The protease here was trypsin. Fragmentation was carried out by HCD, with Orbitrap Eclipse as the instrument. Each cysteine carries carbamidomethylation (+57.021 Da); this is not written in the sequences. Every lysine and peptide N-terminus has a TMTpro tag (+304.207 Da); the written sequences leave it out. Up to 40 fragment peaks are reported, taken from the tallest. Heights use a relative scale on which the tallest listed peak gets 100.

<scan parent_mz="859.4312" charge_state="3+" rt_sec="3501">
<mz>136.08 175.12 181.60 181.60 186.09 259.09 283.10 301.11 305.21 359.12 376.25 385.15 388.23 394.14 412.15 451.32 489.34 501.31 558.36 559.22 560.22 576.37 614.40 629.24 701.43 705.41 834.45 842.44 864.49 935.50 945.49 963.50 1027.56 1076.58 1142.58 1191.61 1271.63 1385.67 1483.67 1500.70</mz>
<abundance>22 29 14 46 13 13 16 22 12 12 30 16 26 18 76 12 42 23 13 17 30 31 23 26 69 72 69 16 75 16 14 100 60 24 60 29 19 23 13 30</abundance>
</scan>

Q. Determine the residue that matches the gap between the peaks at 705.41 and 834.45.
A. It works out to 129.04, which fits glutamate (E) (residue mass 129.04).

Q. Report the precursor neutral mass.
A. A neutral mass of 2575.272 Da follows from (m/z − 1.00728) × 3.

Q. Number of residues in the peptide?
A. It has 19 residues.

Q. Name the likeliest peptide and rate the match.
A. ALSEEELDNEDYYSLLNVR
Confidence: 0.99

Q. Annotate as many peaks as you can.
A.
* 136.08 = Imm-Y
* 175.12 = y1
* 259.09 = int EE
* 305.21 = cleaved tag
* 359.12 = int DNE
* 376.25 = b1
* 388.23 = y3
* 489.34 = b2
* 501.31 = y4
* 558.36 = b3-H2O
* 576.37 = b3
* 614.40 = y5
* 701.43 = y6
* 705.41 = b4
* 834.45 = b5
* 864.49 = y7
* 935.50 = a6
* 945.49 = b6-H2O
* 963.50 = b6
* 1027.56 = y8
* 1076.58 = b7
* 1142.58 = y9
* 1191.61 = b8
* 1271.63 = y10
* 1385.67 = y11
* 1483.67 = y12-NH3
* 1500.70 = y12

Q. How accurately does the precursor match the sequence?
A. That is an error of +4.0 ppm, since the calculated m/z is 859.4278.

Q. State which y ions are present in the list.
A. y1, y3, y4, y5, y6, y7, y8, y9, y10, y11 and y12.

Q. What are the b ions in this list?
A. b1, b2, b3, b4, b5, b6, b7 and b8.